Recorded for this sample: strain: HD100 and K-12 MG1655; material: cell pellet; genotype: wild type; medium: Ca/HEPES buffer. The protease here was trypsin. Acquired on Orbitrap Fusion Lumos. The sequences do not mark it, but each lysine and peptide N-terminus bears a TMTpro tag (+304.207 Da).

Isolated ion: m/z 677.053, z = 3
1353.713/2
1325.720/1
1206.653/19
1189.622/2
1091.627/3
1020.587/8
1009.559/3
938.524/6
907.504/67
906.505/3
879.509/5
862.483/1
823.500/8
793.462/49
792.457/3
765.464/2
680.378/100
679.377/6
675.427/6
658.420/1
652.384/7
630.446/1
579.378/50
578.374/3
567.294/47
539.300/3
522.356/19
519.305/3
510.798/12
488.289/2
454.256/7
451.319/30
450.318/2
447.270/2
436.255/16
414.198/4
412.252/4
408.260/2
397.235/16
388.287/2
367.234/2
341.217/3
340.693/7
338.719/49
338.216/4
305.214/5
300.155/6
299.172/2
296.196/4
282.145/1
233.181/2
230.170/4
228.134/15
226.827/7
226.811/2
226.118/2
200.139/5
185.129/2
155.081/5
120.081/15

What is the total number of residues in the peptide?
The peptide is 13 residues long.

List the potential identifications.
1. MMILNLADFPGAK (99%)

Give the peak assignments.
451.319 is y1, 522.356 is y2, 579.378 is y3, 338.719 is y4²⁺, 823.500 is y5, 412.252 is y5²⁺, 938.524 is y6, 1009.559 is y7, 488.289 is y11³⁺, 436.255 is b1, 567.294 is b2, 680.378 is b3, 793.462 is b4, 907.504 is b5, 1020.587 is b6, 1091.627 is b7, 1206.653 is b8, 1353.713 is b9, 658.420 is y4-H2O, 1189.622 is b8-NH3, 408.260 is a1, 539.300 is a2, 652.384 is a3, 765.464 is a4, 879.509 is a5, 1325.720 is a9, 155.081 is int. PG, 185.129 is int. LA, 200.139 is int. LN-CO, 226.118 is int. PGA, 228.134 is int. LN, 299.172 is int. NLA, 300.155 is int. LAD, 341.217 is int. ILN, 414.198 is int. NLAD, 120.081 is imm F, 305.214 is whole tag